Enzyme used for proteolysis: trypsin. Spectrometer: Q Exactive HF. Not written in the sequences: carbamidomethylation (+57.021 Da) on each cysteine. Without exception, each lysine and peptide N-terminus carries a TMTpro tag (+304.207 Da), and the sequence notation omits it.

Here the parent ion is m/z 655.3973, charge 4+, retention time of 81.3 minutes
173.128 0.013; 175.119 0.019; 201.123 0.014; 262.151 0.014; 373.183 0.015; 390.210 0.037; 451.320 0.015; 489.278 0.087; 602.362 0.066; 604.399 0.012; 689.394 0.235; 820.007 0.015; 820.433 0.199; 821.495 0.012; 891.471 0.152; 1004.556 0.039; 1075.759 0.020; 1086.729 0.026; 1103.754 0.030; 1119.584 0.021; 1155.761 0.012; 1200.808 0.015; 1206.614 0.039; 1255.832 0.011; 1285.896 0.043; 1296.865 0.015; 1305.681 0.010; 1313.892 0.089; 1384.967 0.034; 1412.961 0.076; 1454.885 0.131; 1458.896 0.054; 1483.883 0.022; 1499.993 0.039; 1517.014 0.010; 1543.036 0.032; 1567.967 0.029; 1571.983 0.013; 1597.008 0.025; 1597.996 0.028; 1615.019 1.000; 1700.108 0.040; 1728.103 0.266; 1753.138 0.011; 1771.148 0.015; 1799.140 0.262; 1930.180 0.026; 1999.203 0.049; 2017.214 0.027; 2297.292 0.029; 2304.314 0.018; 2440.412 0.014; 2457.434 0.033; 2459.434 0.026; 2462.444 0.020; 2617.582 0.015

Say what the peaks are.
y1 175.12
y2 262.15
y3 390.21
y4 489.28
y5 602.36
y6 689.39
y7 820.43
y8 891.47
y9 1004.56
y10 1119.58
y11 1206.61
y12 1305.68
b4 1103.75
b5 1200.81
b6 1313.89
b7 1412.96
b8 1499.99
b9 1615.02
b10 1728.10
b11 1799.14
b12 1930.18
b13 2017.21
y3-17 373.18
b4-17 1086.73
b6-17 1296.87
b9-18 1597.01
b9-17 1598.00
b13-18 1999.20
a4 1075.76
a6 1285.90
a7 1384.97
a10 1700.11
a11 1771.15
internal SL-28 173.13
internal SL 201.12

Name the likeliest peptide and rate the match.
* RKPIPLVSDLAMSLVQSR: 0.99